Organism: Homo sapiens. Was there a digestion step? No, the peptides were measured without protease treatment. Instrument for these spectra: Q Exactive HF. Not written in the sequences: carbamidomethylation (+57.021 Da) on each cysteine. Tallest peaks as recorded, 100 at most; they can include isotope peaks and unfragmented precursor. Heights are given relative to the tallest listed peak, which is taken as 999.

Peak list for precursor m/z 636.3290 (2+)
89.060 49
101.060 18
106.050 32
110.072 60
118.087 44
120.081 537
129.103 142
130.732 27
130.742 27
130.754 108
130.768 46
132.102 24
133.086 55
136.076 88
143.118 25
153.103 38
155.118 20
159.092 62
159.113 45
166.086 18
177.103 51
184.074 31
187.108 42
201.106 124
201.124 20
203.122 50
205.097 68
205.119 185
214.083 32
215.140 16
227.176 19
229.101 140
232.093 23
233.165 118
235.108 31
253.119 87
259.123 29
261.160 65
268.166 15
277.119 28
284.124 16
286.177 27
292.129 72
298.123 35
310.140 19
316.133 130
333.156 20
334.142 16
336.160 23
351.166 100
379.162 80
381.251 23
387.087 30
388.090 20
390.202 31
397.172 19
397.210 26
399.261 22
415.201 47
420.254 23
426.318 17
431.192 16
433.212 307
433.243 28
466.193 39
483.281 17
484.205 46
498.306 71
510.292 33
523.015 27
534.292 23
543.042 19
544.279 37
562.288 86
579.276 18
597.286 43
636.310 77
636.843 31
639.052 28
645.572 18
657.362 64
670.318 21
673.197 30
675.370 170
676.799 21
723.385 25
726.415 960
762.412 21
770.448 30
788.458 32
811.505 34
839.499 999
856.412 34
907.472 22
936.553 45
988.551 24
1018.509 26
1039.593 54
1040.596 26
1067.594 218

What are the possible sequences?
LFETALLSSGFS 0.99

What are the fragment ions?
imm F = 120.081 | b6 = 675.370 | a2 = 233.165 | y2 = 253.119 | b5 = 562.288 | y4-18 = 379.162 | y3-18 = 292.129 | b2 = 261.160 | b6-18 = 657.362 | y5 = 484.205 | y6 = 597.286 | y5-18 = 466.193 | b5-18 = 544.279 | internal-SSG-18 = 214.083 | b7 = 788.458 | y1 = 106.050 | y2-18 = 235.108 | b3 = 390.202 | b7-18 = 770.448 | internal-TAL = 286.177 | a5 = 534.292 | internal-SSG = 232.093 | internal-TALL = 399.261 | y3 = 310.140 | y4 = 397.172 | y6-18 = 579.276 | internal-TAL-18 = 268.166

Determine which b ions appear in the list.
b2, b3, b5, b6 and b7.

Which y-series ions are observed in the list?
y1, y2, y3, y4, y5 and y6.